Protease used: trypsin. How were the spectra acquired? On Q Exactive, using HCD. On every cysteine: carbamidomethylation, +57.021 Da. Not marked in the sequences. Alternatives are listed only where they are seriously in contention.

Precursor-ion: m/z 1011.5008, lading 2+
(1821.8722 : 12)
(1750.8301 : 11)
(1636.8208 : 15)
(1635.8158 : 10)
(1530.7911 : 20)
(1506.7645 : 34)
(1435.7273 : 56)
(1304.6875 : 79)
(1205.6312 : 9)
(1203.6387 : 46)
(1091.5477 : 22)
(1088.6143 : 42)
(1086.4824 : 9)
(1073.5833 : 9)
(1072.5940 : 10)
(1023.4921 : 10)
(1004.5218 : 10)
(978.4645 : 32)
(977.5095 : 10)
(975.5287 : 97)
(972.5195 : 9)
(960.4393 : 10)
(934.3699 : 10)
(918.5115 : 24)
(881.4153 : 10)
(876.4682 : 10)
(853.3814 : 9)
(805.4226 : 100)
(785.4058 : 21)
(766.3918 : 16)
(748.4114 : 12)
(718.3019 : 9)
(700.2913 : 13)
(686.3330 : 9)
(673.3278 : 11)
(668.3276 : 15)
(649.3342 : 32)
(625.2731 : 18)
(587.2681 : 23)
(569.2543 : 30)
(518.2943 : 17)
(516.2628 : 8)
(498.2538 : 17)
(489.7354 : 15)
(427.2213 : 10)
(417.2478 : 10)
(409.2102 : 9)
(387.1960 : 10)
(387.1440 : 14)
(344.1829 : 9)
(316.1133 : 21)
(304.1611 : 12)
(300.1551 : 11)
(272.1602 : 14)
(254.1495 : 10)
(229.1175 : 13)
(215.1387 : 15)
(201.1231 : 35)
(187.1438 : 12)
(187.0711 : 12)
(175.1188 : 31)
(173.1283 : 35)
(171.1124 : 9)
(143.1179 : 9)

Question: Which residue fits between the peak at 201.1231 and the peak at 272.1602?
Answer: A difference of 71.0371 is observed; it matches alanine (A), residue mass 71.0371.

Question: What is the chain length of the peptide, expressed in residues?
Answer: Residue count: 19.

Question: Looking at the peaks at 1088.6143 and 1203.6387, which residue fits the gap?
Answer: The observed gap, 115.0244, agrees with the residue mass of aspartate (D), 115.0269.

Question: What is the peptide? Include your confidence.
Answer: TVADEAMTDLGIGVMTLER
How sure: 0.99

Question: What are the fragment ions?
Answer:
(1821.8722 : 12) y17
(1750.8301 : 11) y16
(1636.8208 : 15) y15 isotope
(1635.8158 : 10) y15
(1530.7911 : 20) ?
(1506.7645 : 34) y14
(1435.7273 : 56) y13
(1304.6875 : 79) y12
(1205.6312 : 9) ?
(1203.6387 : 46) y11
(1091.5477 : 22) ?
(1088.6143 : 42) y10
(1086.4824 : 9) b11-H2O
(1073.5833 : 9) ?
(1072.5940 : 10) ?
(1023.4921 : 10) ?
(1004.5218 : 10) ?
(978.4645 : 32) ?
(977.5095 : 10) ?
(975.5287 : 97) y9
(972.5195 : 9) ?
(960.4393 : 10) ?
(934.3699 : 10) ?
(918.5115 : 24) y8
(881.4153 : 10) ?
(876.4682 : 10) ?
(853.3814 : 9) ?
(805.4226 : 100) y7
(785.4058 : 21) ?
(766.3918 : 16) ?
(748.4114 : 12) ?
(718.3019 : 9) b7
(700.2913 : 13) b7-H2O
(686.3330 : 9) ?
(673.3278 : 11) ?
(668.3276 : 15) ?
(649.3342 : 32) y5
(625.2731 : 18) ?
(587.2681 : 23) b6
(569.2543 : 30) b6-H2O
(518.2943 : 17) y4
(516.2628 : 8) ?
(498.2538 : 17) ?
(489.7354 : 15) ?
(427.2213 : 10) ?
(417.2478 : 10) y3
(409.2102 : 9) ?
(387.1960 : 10) ?
(387.1440 : 14) ?
(344.1829 : 9) int. TLE
(316.1133 : 21) int. ADE
(304.1611 : 12) y2
(300.1551 : 11) ?
(272.1602 : 14) b3
(254.1495 : 10) b3-H2O
(229.1175 : 13) int. DL
(215.1387 : 15) int. TL
(201.1231 : 35) b2
(187.1438 : 12) int. TL-CO
(187.0711 : 12) int. AD
(175.1188 : 31) y1
(173.1283 : 35) a2
(171.1124 : 9) int. VA
(143.1179 : 9) int. VA-CO

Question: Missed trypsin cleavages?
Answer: No, none.

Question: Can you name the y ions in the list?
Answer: y1, y2, y3, y4, y5, y7, y8, y9, y10, y11, y12, y13, y14, y15, y16 and y17.